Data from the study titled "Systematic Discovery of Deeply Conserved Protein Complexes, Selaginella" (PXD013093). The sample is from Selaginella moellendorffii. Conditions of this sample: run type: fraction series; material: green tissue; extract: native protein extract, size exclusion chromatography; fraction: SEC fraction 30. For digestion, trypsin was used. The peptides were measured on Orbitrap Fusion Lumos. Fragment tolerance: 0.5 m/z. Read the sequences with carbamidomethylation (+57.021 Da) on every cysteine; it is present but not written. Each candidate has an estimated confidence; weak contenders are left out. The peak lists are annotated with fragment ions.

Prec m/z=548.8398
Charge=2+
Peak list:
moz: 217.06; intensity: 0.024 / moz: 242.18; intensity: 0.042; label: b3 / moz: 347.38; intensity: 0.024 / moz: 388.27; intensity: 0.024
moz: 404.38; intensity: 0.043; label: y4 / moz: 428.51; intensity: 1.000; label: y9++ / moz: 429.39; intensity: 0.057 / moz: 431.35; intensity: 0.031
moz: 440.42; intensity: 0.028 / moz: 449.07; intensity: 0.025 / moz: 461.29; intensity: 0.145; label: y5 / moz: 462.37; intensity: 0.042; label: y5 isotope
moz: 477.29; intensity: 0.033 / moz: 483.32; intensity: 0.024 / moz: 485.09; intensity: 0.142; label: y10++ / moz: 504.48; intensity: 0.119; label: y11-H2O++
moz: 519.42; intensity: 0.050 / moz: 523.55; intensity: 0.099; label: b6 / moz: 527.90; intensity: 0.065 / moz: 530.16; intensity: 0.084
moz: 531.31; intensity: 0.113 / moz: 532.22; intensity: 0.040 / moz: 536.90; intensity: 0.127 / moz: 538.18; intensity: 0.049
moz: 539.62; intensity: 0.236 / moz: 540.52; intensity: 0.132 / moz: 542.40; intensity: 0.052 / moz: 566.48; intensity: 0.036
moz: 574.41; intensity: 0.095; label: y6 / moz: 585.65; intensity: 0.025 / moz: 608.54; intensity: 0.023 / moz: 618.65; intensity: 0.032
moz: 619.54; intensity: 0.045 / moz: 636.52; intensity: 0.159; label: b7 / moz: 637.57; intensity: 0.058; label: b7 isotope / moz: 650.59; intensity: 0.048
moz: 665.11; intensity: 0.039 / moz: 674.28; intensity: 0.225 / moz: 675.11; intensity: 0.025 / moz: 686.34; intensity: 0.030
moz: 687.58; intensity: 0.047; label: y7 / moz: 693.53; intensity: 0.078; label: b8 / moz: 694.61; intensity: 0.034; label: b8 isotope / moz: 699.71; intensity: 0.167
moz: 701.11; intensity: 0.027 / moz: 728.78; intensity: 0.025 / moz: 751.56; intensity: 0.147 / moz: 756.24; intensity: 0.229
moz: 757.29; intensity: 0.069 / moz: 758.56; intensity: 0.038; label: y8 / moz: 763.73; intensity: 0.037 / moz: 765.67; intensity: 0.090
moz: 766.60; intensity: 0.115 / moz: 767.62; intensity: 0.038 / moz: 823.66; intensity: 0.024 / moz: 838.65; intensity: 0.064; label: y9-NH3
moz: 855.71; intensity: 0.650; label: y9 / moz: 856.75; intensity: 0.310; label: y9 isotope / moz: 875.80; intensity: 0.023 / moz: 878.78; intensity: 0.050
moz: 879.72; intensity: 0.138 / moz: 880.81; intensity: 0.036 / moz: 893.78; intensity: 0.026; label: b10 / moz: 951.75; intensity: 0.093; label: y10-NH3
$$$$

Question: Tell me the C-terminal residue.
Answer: That is lysine (K).

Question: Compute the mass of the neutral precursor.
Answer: The calculation (m/z − 1.00728) × 2 returns 1095.665 Da.

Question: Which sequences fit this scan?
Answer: AGLPALLGSIGK
ID confidence: high
Not ruled out: none